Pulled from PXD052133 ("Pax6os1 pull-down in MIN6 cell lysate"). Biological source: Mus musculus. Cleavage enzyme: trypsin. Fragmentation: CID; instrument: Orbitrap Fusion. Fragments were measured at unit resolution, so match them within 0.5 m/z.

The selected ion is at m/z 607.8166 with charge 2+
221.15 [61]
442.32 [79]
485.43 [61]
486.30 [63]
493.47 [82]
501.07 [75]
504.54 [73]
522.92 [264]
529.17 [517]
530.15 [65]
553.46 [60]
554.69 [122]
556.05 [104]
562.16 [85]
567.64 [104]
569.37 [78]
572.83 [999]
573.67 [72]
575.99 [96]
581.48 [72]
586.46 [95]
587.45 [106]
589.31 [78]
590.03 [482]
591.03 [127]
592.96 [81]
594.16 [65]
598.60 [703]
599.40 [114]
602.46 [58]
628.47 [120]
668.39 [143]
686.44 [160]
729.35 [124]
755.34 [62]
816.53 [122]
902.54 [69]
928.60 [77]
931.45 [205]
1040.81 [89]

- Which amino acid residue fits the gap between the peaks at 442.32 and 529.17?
  The residue mass of serine (S) is 87.03, which matches the gap of 86.85.

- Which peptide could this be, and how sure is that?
    GIIDSTVSEQR(+10.01), 0.99

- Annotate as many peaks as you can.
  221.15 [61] n/a
442.32 [79] y3
485.43 [61] n/a
486.30 [63] b5
493.47 [82] n/a
501.07 [75] n/a
504.54 [73] n/a
522.92 [264] y9++
529.17 [517] y4
530.15 [65] y4 isotope
553.46 [60] n/a
554.69 [122] n/a
556.05 [104] n/a
562.16 [85] n/a
567.64 [104] n/a
569.37 [78] b6-H2O
572.83 [999] n/a
573.67 [72] n/a
575.99 [96] n/a
581.48 [72] n/a
586.46 [95] n/a
587.45 [106] b6
589.31 [78] n/a
590.03 [482] n/a
591.03 [127] n/a
592.96 [81] n/a
594.16 [65] n/a
598.60 [703] precursor-H2O++
599.40 [114] n/a
602.46 [58] n/a
628.47 [120] y5
668.39 [143] b7-H2O
686.44 [160] b7
729.35 [124] y6
755.34 [62] b8-H2O
816.53 [122] y7
902.54 [69] b9
928.60 [77] n/a
931.45 [205] y8
1040.81 [89] n/a

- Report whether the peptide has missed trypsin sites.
  No missed cleavages.

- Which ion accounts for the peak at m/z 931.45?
  m/z 931.45 corresponds to y8, i.e. the last 8 residues (DSTVSEQR), charge 1+.

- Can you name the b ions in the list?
  b5, b6, b7 and b9.